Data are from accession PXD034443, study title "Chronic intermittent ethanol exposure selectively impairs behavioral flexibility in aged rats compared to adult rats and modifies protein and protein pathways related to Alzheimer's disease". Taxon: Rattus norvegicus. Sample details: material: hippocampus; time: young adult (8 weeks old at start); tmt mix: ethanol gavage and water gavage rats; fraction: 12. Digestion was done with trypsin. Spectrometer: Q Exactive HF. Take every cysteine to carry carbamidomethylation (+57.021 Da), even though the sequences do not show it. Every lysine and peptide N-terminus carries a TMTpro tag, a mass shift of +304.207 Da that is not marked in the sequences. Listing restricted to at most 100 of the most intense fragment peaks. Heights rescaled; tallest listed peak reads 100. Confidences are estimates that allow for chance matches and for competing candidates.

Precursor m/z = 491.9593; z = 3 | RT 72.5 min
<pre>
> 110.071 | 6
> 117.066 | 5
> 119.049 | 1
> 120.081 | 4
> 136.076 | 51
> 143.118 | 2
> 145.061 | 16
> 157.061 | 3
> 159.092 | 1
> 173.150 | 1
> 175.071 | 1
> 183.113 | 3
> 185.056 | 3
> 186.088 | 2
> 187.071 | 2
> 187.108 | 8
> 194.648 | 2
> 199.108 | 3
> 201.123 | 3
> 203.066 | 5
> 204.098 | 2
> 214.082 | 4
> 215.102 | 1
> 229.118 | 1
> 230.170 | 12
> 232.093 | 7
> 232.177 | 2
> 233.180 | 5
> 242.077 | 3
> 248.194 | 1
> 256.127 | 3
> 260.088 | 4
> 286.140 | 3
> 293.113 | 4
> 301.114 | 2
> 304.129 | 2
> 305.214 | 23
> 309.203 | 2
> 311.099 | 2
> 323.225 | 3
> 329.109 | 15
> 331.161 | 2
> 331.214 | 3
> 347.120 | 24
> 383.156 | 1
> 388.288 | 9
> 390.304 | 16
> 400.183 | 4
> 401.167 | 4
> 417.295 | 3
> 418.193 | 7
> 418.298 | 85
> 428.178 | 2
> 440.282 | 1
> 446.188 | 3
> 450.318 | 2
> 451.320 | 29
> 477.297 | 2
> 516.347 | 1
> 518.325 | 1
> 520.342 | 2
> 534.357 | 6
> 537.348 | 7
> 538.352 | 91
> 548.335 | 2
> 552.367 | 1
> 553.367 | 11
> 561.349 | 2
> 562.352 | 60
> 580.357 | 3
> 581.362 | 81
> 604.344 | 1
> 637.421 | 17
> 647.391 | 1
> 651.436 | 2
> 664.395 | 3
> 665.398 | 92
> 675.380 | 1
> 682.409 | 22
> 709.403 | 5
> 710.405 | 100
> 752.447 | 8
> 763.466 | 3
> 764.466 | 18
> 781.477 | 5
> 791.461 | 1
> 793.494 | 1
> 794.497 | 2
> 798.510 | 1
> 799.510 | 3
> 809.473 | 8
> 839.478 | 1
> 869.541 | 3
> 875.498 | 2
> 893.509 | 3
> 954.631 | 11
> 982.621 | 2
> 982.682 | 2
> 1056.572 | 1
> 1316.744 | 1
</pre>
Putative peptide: LYEVMT(-18.01)K
Estimated probability: 90%
Molecular formula: C56[13C]14H114N10[15N]4O17S | Share of listed intensity explained: 56% | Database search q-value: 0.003 | Taxon: Rattus norvegicus | Precursor neutral mass: 1472.856 Da | Order taken from the database: none
Assigned peaks: b(3) = 710.41; y(3) = 665.40; b(1) = 418.30; b(2) = 581.36; imm(Y) = 136.08; y(1) = 451.32; cleaved tag = 305.21; a(3) = 682.41; y(4) = 764.47; a(1) = 390.30; a(2) = 553.37; b(4) = 809.47; y(2) = 534.36; a(4) = 781.48; internal YE = 293.11; y(5) = 893.51; internal EV-CO = 201.12; y(5)-H2O = 875.50; y(2)-H2O = 516.35; y(6) = 1056.57; internal EV = 229.12; b(4)-H2O = 791.46; y(3)-H2O = 647.39